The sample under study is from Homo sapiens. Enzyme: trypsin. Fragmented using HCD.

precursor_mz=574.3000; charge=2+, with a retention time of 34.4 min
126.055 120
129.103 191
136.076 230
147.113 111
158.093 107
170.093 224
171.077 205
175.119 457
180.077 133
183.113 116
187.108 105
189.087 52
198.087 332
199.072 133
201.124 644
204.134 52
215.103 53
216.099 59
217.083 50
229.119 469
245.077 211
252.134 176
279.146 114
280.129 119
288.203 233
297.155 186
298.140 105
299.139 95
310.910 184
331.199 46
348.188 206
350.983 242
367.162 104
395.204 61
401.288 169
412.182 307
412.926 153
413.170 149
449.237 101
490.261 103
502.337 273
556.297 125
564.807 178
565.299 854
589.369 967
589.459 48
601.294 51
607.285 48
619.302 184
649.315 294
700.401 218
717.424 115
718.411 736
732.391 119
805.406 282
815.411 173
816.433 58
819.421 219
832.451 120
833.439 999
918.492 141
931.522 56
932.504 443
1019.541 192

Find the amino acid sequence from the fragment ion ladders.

Precursor m/z = 574.3000, charge = 2+, neutral mass = 1146.585 Da.

y series (read from the C-terminus; start 19.018, water plus a proton):
y1 175.119: +156.101 = R
y2 288.203: +113.084 = L/I
y3 401.288: +113.085 = L/I
y4 502.337: +101.049 = T
y5 589.369: +87.032 = S
y6 718.411: +129.042 = possibly E
y7 833.439: +115.028 = D
y8 932.504: +99.065 = V
y9 1019.541: +87.037 = S
Last y ion to MH+: 128.05 = Q

The steps fix QSVD[129.042 Da]STLLR, where a mass stands for residues that they leave open. Mass does not tell L from I, so L stands for either.

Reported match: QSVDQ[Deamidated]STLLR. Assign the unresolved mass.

129.042 = Q[Deamidated] (calculated 129.043)
Calculated mass 1146.588 Da; observed 1146.585 Da.

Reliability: 99%
What each peak is: y1-NH3 158.093, ST-H2O internal 171.077, y1 175.119, SV internal 187.108, ST internal 189.087, b2-H2O 198.087, b2-NH3 199.072, VD internal 215.103, b2 216.099, Q[Deamidated]S internal 217.083, DQ[Deamidated] internal 245.077, y2 288.203, b3-H2O 297.155, b3-NH3 298.140, y3 401.288, b4-H2O 412.182, b4-NH3 413.170, y4 502.337, prec-H2O(2+) 565.299, y5 589.369, y6-H2O 700.401, y6 718.411, y7 833.439, y8 932.504, y9 1019.541